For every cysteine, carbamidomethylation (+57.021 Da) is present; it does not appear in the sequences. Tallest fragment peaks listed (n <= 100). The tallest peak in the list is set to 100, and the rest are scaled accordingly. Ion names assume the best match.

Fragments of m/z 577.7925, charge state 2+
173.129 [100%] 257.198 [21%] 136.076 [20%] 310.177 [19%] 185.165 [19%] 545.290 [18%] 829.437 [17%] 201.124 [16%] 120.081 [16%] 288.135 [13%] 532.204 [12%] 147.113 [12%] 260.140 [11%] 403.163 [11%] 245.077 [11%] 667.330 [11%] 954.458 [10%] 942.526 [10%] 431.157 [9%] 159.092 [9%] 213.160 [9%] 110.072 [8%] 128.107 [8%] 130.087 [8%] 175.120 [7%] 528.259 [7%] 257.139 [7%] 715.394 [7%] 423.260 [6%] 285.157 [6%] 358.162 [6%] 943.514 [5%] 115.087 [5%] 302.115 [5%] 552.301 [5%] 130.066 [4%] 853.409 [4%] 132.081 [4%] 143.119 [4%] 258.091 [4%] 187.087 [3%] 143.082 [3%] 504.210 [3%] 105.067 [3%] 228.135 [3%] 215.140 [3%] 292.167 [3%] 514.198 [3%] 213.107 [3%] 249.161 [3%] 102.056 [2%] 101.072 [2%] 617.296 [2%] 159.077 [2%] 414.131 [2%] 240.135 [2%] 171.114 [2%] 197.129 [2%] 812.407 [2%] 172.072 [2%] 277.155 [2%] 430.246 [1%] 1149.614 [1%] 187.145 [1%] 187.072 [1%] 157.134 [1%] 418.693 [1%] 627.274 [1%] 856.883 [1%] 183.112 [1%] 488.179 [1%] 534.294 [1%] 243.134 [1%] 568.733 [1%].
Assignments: 173.129 a2, 136.076 imm. Y, 310.177 y2, 201.124 b2, 288.135 int TW, 532.204 int TWDE, 147.113 y1, 260.140 int TW-CO, 403.163 int TWD, 245.077 int DE, 667.330 y5, 954.458 y7, 431.157 int WDE, 159.092 imm. W, 130.087 y1-NH3, 423.260 y3, 358.162 int DEI, 302.115 int WD, 552.301 y4, 853.409 y6, 215.140 int IT, 292.167 y2-H2O, 249.161 int IY-CO, 102.056 imm. E, 197.129 int IT-H2O, 277.155 int IY, 187.145 int IT-CO, 418.693 y6-NH3++, 183.112 b2-H2O, 534.294 y4-H2O, 243.134 int EI
Best match: SITWDEIYK (99%)
Mods: none
Precursor error: +4.2 ppm
Share of listed intensity explained: 58%
Bond coverage: 7 of 8
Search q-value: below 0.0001
Precursor neutral mass: 1153.570 Da
Residues the ladder does not order: S1-I2
Another precursor seems to contribute: IVINGIPCLR [z=2] - 175.120 y1, 213.160 b2, 545.290 y4, 715.394 y6, 829.437 y7, 942.526 y8

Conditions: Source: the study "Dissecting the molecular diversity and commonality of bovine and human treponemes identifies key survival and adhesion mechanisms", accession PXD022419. Experimental condition: material: cell pellet. Digestion protease: trypsin. The instrument used was Q Exactive.